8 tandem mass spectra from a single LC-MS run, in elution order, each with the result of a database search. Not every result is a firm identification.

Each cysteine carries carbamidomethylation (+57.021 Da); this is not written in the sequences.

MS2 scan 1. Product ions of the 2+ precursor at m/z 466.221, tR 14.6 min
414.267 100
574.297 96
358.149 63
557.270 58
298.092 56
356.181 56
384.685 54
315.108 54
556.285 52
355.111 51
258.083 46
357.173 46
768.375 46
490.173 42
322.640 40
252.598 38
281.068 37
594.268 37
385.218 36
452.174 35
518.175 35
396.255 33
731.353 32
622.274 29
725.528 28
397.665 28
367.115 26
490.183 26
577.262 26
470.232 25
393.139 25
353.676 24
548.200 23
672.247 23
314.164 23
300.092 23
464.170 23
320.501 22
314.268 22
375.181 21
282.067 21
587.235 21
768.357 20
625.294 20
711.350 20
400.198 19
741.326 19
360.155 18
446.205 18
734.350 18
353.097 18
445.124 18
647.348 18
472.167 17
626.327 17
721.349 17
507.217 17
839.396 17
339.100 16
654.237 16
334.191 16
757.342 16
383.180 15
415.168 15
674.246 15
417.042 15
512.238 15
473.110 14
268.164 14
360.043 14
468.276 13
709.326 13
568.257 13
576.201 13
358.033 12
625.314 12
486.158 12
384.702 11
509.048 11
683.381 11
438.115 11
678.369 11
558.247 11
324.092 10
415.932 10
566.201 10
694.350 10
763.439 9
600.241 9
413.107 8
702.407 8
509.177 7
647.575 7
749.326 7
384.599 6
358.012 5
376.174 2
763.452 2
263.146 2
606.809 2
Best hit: YGHCPGLK
Posterior probability: 0.98
PTMs: only the fixed ones | Molecular formula: C41H62N12O11S | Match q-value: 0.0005 | Neutral mass: 930.427 Da
Fragment assignments:
m/z 268.164: PGL internal
m/z 315.108: CPG internal
m/z 356.181: y6^2+
m/z 358.149: b3
m/z 376.174: y7-17^2+
m/z 384.702: y7^2+
m/z 396.255: y4-18
m/z 414.267: y4
m/z 490.183: a4
m/z 518.175: b4
m/z 557.270: y5-17
m/z 574.297: y5
m/z 654.237: b6-18
m/z 672.247: b6
m/z 711.350: y6
m/z 768.375: y7

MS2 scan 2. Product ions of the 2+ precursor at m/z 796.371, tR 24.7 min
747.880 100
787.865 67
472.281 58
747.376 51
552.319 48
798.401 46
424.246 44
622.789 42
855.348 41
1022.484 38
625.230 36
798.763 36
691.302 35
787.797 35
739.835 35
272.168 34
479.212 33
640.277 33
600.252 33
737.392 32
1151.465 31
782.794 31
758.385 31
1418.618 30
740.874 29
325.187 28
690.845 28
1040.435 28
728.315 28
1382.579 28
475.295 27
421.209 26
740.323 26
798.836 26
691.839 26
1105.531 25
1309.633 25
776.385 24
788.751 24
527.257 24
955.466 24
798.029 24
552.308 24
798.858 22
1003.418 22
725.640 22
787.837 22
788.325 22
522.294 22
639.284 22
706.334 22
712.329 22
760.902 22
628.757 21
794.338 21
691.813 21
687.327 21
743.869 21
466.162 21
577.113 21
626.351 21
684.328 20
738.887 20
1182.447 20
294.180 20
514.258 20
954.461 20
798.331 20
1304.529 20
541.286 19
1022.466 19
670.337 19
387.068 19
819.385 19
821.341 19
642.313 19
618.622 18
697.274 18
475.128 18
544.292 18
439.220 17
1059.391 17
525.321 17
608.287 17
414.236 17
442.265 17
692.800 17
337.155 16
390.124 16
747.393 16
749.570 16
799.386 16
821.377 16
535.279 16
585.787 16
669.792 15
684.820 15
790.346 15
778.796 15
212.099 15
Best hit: LPNVQGQSES(ph)PSIR
Posterior probability: 0.90
PTMs: phosphorylation on S10 | Molecular formula: C63H107N20O26P | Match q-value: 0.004 | Neutral mass: 1590.727 Da
Fragment assignments:
m/z 325.187: b3
m/z 472.281: y4
m/z 535.279: b5-17
m/z 552.319: b5
m/z 639.284: y5
m/z 642.313: y12-98^2+
m/z 690.845: y13-98^2+
m/z 691.302: y12^2+
m/z 737.392: b7
m/z 739.835: y13^2+
m/z 747.393: p-98^2+
m/z 787.865: p-17^2+
m/z 855.348: y7
m/z 1022.484: b10-98
m/z 1040.435: y9
m/z 1151.465: y10-17
m/z 1304.529: b12

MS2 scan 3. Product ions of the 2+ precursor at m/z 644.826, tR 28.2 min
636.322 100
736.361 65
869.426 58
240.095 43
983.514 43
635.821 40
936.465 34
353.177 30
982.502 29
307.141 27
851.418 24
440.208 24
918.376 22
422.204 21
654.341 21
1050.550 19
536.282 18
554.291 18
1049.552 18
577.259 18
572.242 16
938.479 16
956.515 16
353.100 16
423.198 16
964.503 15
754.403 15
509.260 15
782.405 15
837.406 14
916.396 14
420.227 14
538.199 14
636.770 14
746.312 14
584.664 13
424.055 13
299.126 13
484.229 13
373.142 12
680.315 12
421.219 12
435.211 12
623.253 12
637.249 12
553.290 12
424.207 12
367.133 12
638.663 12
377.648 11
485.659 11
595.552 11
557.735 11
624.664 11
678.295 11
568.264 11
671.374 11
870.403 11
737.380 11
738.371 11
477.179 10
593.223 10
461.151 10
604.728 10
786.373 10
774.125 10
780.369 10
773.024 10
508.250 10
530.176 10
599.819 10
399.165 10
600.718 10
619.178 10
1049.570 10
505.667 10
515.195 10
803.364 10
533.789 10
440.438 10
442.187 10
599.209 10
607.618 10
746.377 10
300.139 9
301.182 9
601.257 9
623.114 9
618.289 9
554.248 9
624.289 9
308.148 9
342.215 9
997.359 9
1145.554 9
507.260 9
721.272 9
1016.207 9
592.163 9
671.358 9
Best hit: QE(-h2o)LSITQSLCK
Posterior probability: 0.90
PTMs: dehydration on E2 | Molecular formula: C54H93N15O19S | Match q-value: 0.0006 | Neutral mass: 1287.637 Da
Fragment assignments:
m/z 240.095: b2
m/z 307.141: y2
m/z 353.177: b3
m/z 420.227: y3
m/z 422.204: b4-18
m/z 440.208: b4
m/z 507.260: y4
m/z 553.290: b5
m/z 618.289: y5-17
m/z 635.821: p-18^2+
m/z 636.322: p-17^2+
m/z 654.341: b6
m/z 736.361: y6
m/z 754.403: a7
m/z 782.405: b7
m/z 851.418: b8-18
m/z 869.426: b8
m/z 936.465: y8
m/z 964.503: b9-18
m/z 982.502: b9
m/z 1049.570: y9

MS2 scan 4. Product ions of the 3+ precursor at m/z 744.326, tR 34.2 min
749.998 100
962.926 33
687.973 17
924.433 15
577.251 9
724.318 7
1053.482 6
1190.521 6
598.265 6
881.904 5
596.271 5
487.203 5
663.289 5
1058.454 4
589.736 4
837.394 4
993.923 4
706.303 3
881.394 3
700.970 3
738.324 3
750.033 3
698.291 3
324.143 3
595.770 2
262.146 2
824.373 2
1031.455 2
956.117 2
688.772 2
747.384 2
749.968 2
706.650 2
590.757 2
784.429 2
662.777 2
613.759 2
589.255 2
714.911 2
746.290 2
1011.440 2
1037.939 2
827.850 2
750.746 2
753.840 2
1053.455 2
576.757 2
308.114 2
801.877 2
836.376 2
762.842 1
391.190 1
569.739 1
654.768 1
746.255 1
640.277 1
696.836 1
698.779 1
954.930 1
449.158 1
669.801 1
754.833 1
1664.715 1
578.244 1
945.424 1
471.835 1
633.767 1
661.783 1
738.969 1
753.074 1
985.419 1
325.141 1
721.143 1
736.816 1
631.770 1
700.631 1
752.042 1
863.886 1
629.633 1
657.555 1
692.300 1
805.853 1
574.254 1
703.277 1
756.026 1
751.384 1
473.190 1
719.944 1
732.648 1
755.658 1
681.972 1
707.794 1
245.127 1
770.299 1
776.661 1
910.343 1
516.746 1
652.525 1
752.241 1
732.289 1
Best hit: WHYN(-nh3)EQSLHESLFGEESR
Posterior probability: 0.55
Runners-up: WHYNEQ(-nh3)SLHESLFGEESR - 0.05
These differ only in where the modification sits.
Neutral mass: 2229.956 Da
Fragment assignments, taking the likeliest candidate:
m/z 245.127: y2-17
m/z 262.146: y2
m/z 324.143: b2
m/z 391.190: y3
m/z 487.203: b3
m/z 577.251: y5
m/z 595.770: y10^2+
m/z 688.772: b11-18^2+
m/z 706.303: y6-18
m/z 724.318: y6
m/z 738.324: p-18^3+
m/z 824.373: y14^2+
m/z 827.850: b13^2+
m/z 837.394: y7
m/z 863.886: y15-18^2+
m/z 910.343: b7-18
m/z 924.433: y8
m/z 945.424: y16-18^2+
m/z 985.419: b16^2+
m/z 1053.482: y9
m/z 1190.521: y10

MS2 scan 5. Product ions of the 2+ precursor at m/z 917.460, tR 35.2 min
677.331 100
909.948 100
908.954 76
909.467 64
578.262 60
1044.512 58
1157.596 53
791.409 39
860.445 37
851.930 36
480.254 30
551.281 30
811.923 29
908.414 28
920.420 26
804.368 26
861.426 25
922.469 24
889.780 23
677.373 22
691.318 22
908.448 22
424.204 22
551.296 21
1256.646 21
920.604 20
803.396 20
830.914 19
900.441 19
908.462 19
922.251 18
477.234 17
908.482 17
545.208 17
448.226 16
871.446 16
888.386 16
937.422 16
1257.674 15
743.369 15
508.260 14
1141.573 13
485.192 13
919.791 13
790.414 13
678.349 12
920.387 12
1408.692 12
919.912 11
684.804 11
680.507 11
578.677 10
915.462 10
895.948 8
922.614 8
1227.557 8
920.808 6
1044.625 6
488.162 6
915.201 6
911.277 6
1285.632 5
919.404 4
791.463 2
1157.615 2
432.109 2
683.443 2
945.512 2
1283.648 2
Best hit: NPQTHVIENLHAAAYR
Posterior probability: 0.99
PTMs: none | Molecular formula: C80H124N26O24 | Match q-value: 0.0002 | Neutral mass: 1832.905 Da
Fragment assignments:
m/z 480.254: y4
m/z 508.260: b9-18^2+
m/z 551.296: y5
m/z 578.262: b5
m/z 677.331: b6
m/z 790.414: b7
m/z 803.396: y14-17^2+
m/z 811.923: y14^2+
m/z 851.930: y15-17^2+
m/z 860.445: y15^2+
m/z 908.462: p-18^2+
m/z 908.954: p-17^2+
m/z 915.462: y8
m/z 1044.512: y9
m/z 1157.615: y10
m/z 1256.646: y11
m/z 1283.648: b11
m/z 1408.692: b13-17

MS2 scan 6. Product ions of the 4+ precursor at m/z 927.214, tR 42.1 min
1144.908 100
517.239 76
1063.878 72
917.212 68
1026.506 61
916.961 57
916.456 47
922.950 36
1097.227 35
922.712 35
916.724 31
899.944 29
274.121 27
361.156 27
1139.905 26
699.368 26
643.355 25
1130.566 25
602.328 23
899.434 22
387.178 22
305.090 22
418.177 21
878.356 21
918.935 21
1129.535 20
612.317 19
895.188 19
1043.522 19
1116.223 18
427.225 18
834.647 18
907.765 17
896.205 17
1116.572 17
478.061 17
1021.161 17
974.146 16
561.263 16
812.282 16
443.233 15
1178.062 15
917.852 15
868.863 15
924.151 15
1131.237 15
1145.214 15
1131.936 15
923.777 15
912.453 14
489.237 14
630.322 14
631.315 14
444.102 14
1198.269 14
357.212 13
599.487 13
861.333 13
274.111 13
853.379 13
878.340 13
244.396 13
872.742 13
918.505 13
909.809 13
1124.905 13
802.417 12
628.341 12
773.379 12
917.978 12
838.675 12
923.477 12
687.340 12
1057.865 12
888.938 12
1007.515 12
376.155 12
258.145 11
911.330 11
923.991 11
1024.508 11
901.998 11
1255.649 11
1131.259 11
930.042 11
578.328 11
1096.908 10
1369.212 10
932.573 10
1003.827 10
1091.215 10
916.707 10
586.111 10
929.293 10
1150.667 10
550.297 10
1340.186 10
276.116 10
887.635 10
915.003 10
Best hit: LCSGVLGTVVHGK(carb)VLQHYQESDKGEELGPGNVQK
Posterior probability: 0.35
Neutral mass: 3704.827 Da
Fragment assignments:
m/z 258.145: y2-17
m/z 274.121: b2
m/z 305.090: CSG internal
m/z 357.212: y3-17
m/z 361.156: b3
m/z 418.177: b4
m/z 517.239: b5
m/z 602.328: a6
m/z 612.317: b6-18
m/z 628.341: y12^2+
m/z 630.322: b6
m/z 687.340: b7
m/z 699.368: y7
m/z 915.003: b17^2+
m/z 922.712: p-18^4+
m/z 922.950: p-17^4+
m/z 923.477: y9-18
m/z 1063.878: y29^3+
m/z 1096.908: y30^3+
m/z 1116.572: b20-17^2+
m/z 1144.908: y32^3+
m/z 1178.062: y21^2+
m/z 1198.269: y33^3+
m/z 1255.649: y12

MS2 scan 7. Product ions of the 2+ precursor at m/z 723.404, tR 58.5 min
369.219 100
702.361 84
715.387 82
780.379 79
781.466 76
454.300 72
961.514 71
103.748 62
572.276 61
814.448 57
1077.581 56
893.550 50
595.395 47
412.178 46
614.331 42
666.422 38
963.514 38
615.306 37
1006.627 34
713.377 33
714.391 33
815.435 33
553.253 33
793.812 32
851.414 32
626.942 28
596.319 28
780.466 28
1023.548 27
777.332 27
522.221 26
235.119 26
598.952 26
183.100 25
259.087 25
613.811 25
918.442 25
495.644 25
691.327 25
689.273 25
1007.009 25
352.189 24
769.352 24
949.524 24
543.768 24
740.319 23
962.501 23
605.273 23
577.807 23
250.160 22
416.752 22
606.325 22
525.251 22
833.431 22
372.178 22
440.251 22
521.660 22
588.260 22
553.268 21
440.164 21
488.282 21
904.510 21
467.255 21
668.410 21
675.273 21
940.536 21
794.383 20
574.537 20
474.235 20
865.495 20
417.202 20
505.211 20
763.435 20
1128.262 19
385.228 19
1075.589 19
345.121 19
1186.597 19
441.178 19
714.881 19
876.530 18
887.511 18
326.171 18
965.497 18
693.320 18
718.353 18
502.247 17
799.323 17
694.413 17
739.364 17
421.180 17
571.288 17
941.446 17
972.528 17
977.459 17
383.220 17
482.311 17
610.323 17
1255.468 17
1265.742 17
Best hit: QAE(-h2o)EILNAILPPR
Posterior probability: 0.45
Runners-up: QAEE(-h2o)ILNAILPPR - 0.45
These differ only in where the modification sits.
Neutral mass: 1444.793 Da
Fragment assignments, taking the likeliest candidate:
m/z 352.189: y3-17
m/z 369.219: y3
m/z 482.311: y4
m/z 553.253: b5
m/z 595.395: y5
m/z 666.422: y6
m/z 714.391: p-18^2+
m/z 714.881: p-17^2+
m/z 763.435: y7-17
m/z 780.379: b7
m/z 780.466: y7
m/z 851.414: b8
m/z 876.530: y8-17
m/z 893.550: y8
m/z 1006.627: y9
m/z 1077.581: b10

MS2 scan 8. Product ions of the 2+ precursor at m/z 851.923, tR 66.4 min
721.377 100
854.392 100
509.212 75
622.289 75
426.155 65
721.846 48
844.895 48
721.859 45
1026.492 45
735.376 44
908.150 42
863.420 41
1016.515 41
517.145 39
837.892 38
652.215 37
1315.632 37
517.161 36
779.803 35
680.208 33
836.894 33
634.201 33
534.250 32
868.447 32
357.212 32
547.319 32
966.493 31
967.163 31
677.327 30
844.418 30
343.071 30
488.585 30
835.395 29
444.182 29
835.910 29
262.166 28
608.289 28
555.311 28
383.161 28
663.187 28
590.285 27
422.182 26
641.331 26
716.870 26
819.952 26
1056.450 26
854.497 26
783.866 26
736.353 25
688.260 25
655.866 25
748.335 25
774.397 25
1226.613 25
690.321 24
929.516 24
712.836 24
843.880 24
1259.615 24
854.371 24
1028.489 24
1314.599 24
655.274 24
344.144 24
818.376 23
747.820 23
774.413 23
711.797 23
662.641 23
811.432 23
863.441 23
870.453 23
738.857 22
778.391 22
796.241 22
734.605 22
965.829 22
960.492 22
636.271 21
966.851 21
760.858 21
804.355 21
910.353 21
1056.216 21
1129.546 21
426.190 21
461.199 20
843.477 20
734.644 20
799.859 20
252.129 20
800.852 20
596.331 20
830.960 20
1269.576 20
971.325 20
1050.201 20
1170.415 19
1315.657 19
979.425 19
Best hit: FLQGQNFFLQEFGK
Posterior probability: 0.70
Neutral mass: 1701.831 Da
Fragment assignments:
m/z 590.285: y5-18
m/z 608.289: y5
m/z 712.836: y12-18^2+
m/z 721.377: y6
m/z 721.859: y12^2+
m/z 778.391: y13^2+
m/z 818.376: b7-17
m/z 835.395: b7
m/z 868.447: y7
m/z 1129.546: y9

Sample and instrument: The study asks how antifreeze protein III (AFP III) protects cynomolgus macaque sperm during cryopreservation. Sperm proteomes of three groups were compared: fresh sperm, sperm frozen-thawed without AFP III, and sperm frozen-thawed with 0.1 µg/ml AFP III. Recorded for this sample: organism: Macaca fascicularis; material: sperm. Protein digestion was performed with trypsin. The instrument was timsTOF Pro.